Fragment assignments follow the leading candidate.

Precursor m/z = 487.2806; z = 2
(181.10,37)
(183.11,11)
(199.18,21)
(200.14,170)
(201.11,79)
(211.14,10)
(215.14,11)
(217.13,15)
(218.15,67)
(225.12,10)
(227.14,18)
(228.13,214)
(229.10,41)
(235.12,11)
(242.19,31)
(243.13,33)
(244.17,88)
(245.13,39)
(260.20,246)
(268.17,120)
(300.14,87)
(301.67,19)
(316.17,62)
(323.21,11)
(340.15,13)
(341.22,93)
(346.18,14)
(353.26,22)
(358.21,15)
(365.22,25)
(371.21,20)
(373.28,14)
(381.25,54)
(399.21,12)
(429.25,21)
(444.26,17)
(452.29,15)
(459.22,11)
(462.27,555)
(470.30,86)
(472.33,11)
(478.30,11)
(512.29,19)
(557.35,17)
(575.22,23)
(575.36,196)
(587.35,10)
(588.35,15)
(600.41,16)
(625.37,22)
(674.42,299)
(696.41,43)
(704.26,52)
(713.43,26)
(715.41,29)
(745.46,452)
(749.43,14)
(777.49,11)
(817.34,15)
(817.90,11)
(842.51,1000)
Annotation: y2 218.15, y3 365.22, y4 462.27, y5 575.36, y6 674.42, y7 745.46, y8 842.51, b2 229.10, b3 300.14, b4 399.21, b5 512.29, y2-18 200.14, y4-18 444.26, a2 201.11, a4 371.21, int LP 211.14, int PF-28 217.13, int PF 245.13, int PAV 268.17, int PFA 316.17, int LPF 358.21, int PAVL 381.25, int LPFA 429.25, int PAVLP 478.30, int PAVLPF 625.37
First choice: MPAVLPFAK, 99%
Calculated mass: 972.5467 Da; Error: -0.0 ppm; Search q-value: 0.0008

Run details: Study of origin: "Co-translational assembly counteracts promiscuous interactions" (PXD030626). This sample is of Saccharomyces cerevisiae origin. The sample: material: affinity pull-down eluate. Peptides were generated by digestion with trypsin. MS/MS acquired on Orbitrap Fusion Lumos. Peaks come from MaxQuant's processed lists, in which most multiply charged fragments are given as 1+.